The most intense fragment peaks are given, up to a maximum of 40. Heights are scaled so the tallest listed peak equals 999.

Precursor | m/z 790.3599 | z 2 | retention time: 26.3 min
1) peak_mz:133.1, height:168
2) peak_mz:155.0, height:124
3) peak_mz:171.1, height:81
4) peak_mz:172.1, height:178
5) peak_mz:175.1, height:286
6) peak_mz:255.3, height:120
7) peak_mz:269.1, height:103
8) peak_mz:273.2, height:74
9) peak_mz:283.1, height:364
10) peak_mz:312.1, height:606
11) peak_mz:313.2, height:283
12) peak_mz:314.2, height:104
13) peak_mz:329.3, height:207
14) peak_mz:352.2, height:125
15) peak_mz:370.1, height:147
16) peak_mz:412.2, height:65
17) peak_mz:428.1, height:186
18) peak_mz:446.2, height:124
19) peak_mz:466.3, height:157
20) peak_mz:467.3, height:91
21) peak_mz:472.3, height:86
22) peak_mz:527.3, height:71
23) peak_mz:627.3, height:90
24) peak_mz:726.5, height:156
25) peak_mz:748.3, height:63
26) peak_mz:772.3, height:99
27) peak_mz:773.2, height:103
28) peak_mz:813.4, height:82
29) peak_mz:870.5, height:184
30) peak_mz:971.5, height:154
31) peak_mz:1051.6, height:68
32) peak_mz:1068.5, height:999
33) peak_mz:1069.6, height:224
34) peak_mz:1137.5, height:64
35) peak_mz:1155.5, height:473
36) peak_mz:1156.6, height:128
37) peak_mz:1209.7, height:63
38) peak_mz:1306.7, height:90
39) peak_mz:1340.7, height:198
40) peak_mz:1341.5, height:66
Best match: AAPGQSPTGSVC(+57.02)YER
How sure: 99%
Chemical formula: C65H102N20O24S | Theoretical neutral mass: 1578.7097 Da | Error: -2.8 ppm | Intensity explained: 48% | Cleavages seen: 10 of 14 | Neutral mass: 1578.705 Da | Peptide ends: one end was not made by the enzyme | Order not shown by the fragments: A1-P3, G4-Q5, Y13-E14
Identified fragments: {"175.1": "y1", "269.1": "a4", "467.3": "y3", "627.3": "y4", "726.5": "y5", "813.4": "y6", "870.5": "y7", "971.5": "y8", "1051.6": "y9-NH3", "1068.5": "y9", "1069.6": "y9 iso1", "1137.5": "y10-H2O", "1155.5": "y10", "1156.6": "y10 iso1", "1340.7": "y12", "1341.5": "y12 iso1"}

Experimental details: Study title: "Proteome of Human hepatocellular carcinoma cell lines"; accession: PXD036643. This one is from Homo sapiens. Conditions of this sample: run type: fraction series; strain: HCCLM3; material: cultured cells; health: hepatocellular carcinoma; medium: DMEM with 10% fetal bovine serum; extract: whole-cell lysate tryptic peptides, high-pH reversed-phase fractionated; fraction: 2. Proteolytic enzyme: trypsin. The measurements used Q Exactive HF as the mass spectrometer and HCD for fragmentation. Fragments were measured at unit resolution, so match them within 0.5 m/z.